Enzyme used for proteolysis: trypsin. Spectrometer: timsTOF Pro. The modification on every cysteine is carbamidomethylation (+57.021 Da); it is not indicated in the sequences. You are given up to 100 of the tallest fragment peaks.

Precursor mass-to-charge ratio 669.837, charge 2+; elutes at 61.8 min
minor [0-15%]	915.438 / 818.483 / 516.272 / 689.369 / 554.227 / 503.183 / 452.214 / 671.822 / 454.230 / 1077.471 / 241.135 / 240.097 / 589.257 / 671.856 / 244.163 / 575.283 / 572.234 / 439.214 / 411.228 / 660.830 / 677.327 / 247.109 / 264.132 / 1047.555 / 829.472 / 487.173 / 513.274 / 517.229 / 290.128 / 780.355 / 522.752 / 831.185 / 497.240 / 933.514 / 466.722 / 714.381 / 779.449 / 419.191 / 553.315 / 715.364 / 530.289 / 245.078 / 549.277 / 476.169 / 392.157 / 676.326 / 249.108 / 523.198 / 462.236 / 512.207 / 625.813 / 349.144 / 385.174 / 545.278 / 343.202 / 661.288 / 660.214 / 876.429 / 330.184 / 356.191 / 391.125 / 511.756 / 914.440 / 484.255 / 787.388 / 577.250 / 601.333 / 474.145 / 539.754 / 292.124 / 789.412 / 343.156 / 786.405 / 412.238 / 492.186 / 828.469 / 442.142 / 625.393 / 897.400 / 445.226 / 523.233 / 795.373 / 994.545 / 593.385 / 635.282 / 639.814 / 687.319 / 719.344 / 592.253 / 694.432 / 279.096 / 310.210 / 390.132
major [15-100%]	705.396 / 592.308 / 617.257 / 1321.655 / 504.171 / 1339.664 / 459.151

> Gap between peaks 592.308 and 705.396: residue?
The distance between the peaks is 113.088, which fits the residue mass of leucine or isoleucine (L/I), 113.084.

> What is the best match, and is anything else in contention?
QYDNILGQYPK (very strong, 99%)

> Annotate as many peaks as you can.
705.396 y6 | 592.308 y5 | 617.257 b5-NH3 | 504.171 b4-NH3 | 915.438 b8-NH3 | 818.483 y7 | 503.183 b4-H2O | 244.163 y2 | 575.283 y5-NH3 | 660.830 prec-H2O^2 | 264.132 a2 | 1047.555 y9 | 462.236 internal LGQY | 914.440 b8-H2O | 292.124 b2 | 390.132 b3-NH3

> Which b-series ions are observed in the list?
b2.